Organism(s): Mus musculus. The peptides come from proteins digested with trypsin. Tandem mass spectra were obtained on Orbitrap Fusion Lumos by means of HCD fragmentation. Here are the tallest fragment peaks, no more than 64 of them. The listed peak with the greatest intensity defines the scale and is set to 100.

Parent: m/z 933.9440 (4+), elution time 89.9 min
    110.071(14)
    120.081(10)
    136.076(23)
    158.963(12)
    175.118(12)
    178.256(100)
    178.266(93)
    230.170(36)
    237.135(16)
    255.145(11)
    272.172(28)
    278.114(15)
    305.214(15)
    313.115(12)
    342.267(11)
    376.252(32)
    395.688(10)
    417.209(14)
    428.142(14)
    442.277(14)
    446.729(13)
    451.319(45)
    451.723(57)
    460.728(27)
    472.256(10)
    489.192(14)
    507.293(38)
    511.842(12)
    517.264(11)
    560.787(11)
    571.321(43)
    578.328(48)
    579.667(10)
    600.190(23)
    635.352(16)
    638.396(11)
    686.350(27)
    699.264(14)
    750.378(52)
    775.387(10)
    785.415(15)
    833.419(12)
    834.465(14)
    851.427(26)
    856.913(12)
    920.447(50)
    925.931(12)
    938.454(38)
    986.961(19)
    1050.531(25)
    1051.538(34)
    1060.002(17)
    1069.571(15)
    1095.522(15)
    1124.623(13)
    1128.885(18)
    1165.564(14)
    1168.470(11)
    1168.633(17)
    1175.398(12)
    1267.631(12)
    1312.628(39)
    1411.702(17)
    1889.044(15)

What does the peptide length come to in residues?
It contains 31 residues.

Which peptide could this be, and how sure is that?
(+304.21)-AMAGDTSLSENYAFAGMYHVFDQHVDEAVPR, 0.99

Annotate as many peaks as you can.
110.071 = immonium H, 120.081 = immonium F, 136.076 = immonium Y, 175.118 = y1, 237.135 = int(HV), 255.145 = y2-NH3, 272.172 = y2, 278.114 = int(NY), 305.214 = cleaved tag, 376.252 = b1, 442.277 = y4, 489.192 = int(GMYH), 507.293 = b2, 517.264 = y9-NH3²⁺, 571.321 = y5, 578.328 = b3, 635.352 = b4, 686.350 = y6, 750.378 = b5, 785.415 = y7, 833.419 = b6-H2O, 851.427 = b6, 920.447 = b7-H2O, 938.454 = b7, 1050.531 = y9, 1051.538 = b8, 1165.564 = y10, 1267.631 = b10, 1312.628 = y11, 1411.702 = y12

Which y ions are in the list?
y1, y2, y4, y5, y6, y7, y9, y10, y11 and y12.

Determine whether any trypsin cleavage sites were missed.
No missed cleavages.

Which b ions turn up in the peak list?
b1, b2, b3, b4, b5, b6, b7, b8 and b10.